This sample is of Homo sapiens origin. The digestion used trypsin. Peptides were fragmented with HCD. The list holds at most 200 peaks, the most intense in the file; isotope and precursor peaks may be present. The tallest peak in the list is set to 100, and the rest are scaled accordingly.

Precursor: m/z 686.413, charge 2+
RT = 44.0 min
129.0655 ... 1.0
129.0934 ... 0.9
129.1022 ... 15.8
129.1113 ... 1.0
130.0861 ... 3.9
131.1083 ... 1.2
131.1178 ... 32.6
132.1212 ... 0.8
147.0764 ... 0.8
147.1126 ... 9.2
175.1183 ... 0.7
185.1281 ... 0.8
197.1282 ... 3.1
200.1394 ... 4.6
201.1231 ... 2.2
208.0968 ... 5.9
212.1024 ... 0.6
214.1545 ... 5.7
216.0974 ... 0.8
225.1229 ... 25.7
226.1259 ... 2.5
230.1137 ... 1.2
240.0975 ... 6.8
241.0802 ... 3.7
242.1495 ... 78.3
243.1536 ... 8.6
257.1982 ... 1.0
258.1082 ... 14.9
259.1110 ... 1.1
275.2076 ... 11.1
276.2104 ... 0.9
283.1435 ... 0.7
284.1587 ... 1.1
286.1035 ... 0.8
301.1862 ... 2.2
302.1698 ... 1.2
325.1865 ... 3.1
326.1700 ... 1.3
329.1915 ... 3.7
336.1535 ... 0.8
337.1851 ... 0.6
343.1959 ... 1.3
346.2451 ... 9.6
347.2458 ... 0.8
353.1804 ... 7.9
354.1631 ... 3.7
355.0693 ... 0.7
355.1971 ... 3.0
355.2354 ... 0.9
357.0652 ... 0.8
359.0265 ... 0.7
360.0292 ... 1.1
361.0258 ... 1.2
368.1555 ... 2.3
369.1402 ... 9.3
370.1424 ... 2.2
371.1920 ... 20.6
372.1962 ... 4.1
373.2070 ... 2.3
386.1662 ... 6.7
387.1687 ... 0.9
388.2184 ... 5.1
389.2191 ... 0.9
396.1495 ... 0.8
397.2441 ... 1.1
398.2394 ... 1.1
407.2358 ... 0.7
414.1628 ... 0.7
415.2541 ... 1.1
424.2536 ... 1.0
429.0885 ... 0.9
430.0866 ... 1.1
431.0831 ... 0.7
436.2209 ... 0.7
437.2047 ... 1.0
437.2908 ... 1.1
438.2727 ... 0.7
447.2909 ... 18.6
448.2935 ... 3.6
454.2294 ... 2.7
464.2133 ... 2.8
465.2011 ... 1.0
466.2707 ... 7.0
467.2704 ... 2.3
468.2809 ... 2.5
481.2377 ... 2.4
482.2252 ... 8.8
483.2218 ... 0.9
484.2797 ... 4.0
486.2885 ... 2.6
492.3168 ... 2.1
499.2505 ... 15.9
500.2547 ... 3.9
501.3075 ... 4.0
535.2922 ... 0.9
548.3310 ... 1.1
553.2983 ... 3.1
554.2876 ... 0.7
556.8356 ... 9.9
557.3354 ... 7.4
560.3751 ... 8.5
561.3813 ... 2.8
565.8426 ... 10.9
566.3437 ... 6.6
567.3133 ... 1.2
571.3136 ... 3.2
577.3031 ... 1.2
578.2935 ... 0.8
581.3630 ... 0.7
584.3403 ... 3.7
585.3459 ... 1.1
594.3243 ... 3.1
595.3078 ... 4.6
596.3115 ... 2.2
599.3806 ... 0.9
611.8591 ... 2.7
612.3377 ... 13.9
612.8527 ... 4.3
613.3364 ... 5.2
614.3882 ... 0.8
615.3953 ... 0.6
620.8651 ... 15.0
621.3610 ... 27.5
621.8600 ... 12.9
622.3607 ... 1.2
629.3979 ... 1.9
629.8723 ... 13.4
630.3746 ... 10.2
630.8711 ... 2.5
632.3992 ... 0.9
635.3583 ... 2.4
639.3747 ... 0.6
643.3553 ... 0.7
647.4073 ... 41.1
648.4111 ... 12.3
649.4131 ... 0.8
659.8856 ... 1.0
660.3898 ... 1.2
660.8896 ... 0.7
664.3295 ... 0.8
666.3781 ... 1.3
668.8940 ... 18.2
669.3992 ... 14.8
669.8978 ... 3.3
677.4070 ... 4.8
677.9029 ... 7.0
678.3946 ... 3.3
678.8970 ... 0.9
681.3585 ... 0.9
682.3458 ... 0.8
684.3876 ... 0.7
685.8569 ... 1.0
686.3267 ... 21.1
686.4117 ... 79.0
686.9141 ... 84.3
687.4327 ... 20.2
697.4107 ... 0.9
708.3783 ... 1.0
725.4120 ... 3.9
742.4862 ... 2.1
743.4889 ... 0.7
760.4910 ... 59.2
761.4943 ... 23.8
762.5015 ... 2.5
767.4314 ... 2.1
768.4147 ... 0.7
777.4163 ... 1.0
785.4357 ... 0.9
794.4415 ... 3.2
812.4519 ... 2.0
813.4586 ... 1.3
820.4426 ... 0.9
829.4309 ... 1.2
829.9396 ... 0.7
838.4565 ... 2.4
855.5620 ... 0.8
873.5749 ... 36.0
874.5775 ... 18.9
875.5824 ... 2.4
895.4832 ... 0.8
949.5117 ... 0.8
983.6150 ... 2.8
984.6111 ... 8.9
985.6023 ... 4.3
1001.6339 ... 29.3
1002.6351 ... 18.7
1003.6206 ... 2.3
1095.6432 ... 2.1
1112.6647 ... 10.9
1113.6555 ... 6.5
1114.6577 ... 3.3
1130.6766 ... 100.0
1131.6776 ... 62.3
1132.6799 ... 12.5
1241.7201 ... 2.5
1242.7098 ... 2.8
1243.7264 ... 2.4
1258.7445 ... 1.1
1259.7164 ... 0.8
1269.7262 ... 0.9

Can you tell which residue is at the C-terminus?
K (lysine).

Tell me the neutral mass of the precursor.
First m/z − 1.00728, then × 2: 1370.811 Da.

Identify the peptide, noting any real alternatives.
LQEQILSLTAKK
Confidence: 99%

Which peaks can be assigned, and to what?
y1-H2O 129.10, y1-NH3 130.09, y1 147.11, internal AK 200.14, internal LS 201.12, a2 214.15, b2-NH3 225.12, b2-NH3 M+1 226.13, internal QE-CO 230.11, internal QE-H2O 240.10, b2 242.15, b2 M+1 243.15, y2-H2O 257.20, internal QE 258.11, internal QE M+1 259.11, y2 275.21, y2 M+1 276.21, internal SLT-H2O 284.16, internal TAK 301.19, internal SLT 302.17, a3 343.20, y3 346.25, y3 M+1 347.25, b3-H2O 353.18, b3-NH3 354.16, internal QIL 355.24, internal QEQ-H2O 368.16, b3 371.19, b3 M+1 372.20, internal SLTA 373.21, internal QEQ 386.17, internal QEQ M+1 387.17, internal LSLT 415.25, y8²⁺ 437.29, y4 447.29, y4 M+1 448.29, b4-H2O 481.24, b4-NH3 482.23, internal EQIL 484.28, y9-H2O²⁺ 492.32, b4 499.25, b4 M+1 500.25, y10-H2O²⁺ 556.84, y10-H2O²⁺ M+1 557.34, y5 560.38, y5 M+1 561.38, y10²⁺ 565.84, y10²⁺ M+1 566.34, a5 584.34, a5 M+1 585.35, b5-H2O 594.32, b5-NH3 595.31, b5-NH3 M+1 596.31, b5 612.34, b5 M+1 613.34, y11-H2O²⁺ 620.87, y11-NH3²⁺ 621.36, y11-NH3²⁺ M+1 621.86, y11-NH3²⁺ M+2 622.36, y6-H2O 629.40, y11²⁺ 629.87, y11²⁺ M+1 630.37, y11²⁺ M+2 630.87, y6 647.41, y6 M+1 648.41, y6 M+2 649.41, p-H2O²⁺ 677.41, p-NH3²⁺ 677.90, p²⁺ 686.41, p²⁺ M+1 686.91, b6 725.41, y7-H2O 742.49, y7-H2O M+1 743.49, y7 760.49, y7 M+1 761.49, y7 M+2 762.50, b7-H2O 794.44, b7 812.45, b7 M+1 813.46, y8-H2O 855.56, y8 873.57, y8 M+1 874.58, y8 M+2 875.58, y9-H2O 983.62, y9-NH3 984.61, y9 1001.63, y9 M+1 1002.64, y10-H2O 1112.66, y10 1130.68, y10 M+1 1131.68, y10 M+2 1132.68, y11 1258.74

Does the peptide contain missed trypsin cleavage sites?
1 missed: after K11.

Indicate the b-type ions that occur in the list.
b2, b3, b4, b5, b6 and b7.